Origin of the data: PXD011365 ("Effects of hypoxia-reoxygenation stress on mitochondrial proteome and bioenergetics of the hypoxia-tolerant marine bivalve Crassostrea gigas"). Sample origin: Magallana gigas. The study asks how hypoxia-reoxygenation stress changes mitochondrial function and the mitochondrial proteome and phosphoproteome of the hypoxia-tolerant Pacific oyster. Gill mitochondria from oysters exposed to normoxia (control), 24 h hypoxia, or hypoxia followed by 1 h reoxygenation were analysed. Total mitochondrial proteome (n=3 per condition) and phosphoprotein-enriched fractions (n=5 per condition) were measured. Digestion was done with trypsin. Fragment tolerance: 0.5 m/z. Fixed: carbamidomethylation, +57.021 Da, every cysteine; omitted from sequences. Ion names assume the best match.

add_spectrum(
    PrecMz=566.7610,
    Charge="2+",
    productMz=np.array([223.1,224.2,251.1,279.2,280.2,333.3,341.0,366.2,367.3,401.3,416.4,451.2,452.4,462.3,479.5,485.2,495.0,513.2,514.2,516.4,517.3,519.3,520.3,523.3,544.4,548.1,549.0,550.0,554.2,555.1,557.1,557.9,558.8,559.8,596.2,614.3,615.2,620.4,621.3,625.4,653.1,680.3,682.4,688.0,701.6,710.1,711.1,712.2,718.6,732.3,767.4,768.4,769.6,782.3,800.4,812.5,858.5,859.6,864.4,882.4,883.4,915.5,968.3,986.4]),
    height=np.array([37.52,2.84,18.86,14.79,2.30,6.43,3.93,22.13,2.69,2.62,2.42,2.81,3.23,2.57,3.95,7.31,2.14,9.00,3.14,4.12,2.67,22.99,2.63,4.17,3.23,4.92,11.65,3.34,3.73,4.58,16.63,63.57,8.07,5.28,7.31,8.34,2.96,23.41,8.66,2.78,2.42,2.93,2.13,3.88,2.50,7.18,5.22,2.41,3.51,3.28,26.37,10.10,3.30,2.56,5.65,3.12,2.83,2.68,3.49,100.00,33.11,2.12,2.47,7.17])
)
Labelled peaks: 223.1 a2, 251.1 b2, 333.3 y3, 366.2 b3, 367.3 b3 13C, 462.3 y4, 485.2 a4, 513.2 b4, 514.2 b4 13C, 519.3 y5, 520.3 y5 13C, 557.9 precursor-H2O^2+, 596.2 b5-H2O, 614.3 b5, 615.2 b5 13C, 620.4 y6, 621.3 y6 13C, 767.4 y7, 768.4 y7 13C, 782.3 b7-H2O, 800.4 b7, 864.4 y8-H2O, 882.4 y8, 883.4 y8 13C, 968.3 b9-H2O, 986.4 b9
Interpretation: SYDFTGESVK
P(correct): 99%
Lower-ranked matches: none
Modified residues: none
Formula: C50H73N11O19
Monoisotopic mass: 1131.5084 Da
Error: -0.9 ppm
Share of listed intensity explained: 73%
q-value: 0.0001
Neutral mass: 1131.507 Da